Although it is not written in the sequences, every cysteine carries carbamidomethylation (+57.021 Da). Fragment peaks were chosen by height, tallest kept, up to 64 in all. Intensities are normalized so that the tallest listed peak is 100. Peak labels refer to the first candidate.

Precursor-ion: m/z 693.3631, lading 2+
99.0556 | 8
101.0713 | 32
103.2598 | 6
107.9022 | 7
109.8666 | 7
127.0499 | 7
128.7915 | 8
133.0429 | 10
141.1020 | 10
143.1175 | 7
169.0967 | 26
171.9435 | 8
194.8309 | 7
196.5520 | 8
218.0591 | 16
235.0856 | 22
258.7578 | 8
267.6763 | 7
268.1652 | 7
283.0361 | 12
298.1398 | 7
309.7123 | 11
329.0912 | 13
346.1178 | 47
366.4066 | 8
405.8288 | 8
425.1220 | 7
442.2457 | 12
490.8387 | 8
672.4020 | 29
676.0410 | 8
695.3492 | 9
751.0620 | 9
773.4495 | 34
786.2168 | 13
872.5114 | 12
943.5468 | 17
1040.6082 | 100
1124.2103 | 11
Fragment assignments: imm(Q) (101.0713), a1 (133.0429), int PA-28 (141.1020), int PA (169.0967), b2 (218.0591), int PAV (268.1652), b3-17 (329.0912), b3 (346.1178), y6 (672.4020), y7 (773.4495), y8 (872.5114), y9 (943.5468), y10 (1040.6082)
Call: CGQPAVTPLVTSR
Match confidence: 0.99
Mods: only the fixed ones; Formula: C58H100N18O19S; Calculated monoisotopic mass: 1384.7133 Da; Mass error: -1.2 ppm; Intensity explained: 60%; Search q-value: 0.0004; Protein's organism: Sparus aurata; Measured neutral mass: 1384.712 Da

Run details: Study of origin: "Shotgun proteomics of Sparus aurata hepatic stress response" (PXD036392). The sample is from Sparus aurata. Label-free shotgun proteomics of gilthead seabream liver to characterise the hepatic stress response. Three separate trials (overcrowding, repeated net handling with air exposure, and hypoxia) each compared a control group with a challenged group in triplicate tanks, with two fish sampled per tank. Sample details: material: liver; trial: net handling; time: 45 days. Enzyme used for proteolysis: trypsin. Which instrument? Q Exactive.